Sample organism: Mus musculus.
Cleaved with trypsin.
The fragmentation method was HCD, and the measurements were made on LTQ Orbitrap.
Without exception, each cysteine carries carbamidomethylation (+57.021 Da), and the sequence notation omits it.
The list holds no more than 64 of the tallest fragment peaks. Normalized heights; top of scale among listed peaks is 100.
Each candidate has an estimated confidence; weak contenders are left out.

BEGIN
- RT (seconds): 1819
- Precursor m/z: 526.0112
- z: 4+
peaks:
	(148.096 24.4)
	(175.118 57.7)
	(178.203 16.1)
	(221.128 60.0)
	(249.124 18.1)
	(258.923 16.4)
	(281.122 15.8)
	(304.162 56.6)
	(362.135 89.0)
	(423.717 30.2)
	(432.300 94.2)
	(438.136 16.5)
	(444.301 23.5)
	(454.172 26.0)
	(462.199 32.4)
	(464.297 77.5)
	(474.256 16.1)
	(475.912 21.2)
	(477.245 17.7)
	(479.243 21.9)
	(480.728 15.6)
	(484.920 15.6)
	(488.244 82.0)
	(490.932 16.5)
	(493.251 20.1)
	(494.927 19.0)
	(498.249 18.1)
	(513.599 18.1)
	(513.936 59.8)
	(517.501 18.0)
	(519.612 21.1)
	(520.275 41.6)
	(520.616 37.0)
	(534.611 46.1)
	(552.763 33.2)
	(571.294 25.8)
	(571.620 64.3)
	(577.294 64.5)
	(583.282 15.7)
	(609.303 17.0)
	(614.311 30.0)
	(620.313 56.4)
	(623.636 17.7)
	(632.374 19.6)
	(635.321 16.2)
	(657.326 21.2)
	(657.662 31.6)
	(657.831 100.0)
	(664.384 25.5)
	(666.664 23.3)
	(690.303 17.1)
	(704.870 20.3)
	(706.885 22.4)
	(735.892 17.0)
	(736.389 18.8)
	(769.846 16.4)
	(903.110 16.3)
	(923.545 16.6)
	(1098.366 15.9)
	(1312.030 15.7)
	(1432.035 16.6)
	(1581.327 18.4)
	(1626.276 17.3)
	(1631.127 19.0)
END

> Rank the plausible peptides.
NQEQMK[+28.0313]PLEEK[+28.0313]QEEER
Confidence: good

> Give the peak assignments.
y1 = 175.118, y2 = 304.162, y6++ = 423.717, y7++ = 488.244, y11+++ = 490.932, b12+++ = 513.936, y12+++ = 534.611, y8++ = 552.763, y13+++ = 577.294, y9++ = 609.303, y14+++ = 620.313, y10++ = 657.831, y5 = 690.303, y11++ = 735.892, y11++ M+1 = 736.389

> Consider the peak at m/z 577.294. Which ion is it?
m/z 577.294 is assigned as y13+++, that is, the last 13 residues (QMKPLEEKQEEER), charge 3+.

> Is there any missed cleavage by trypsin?
No.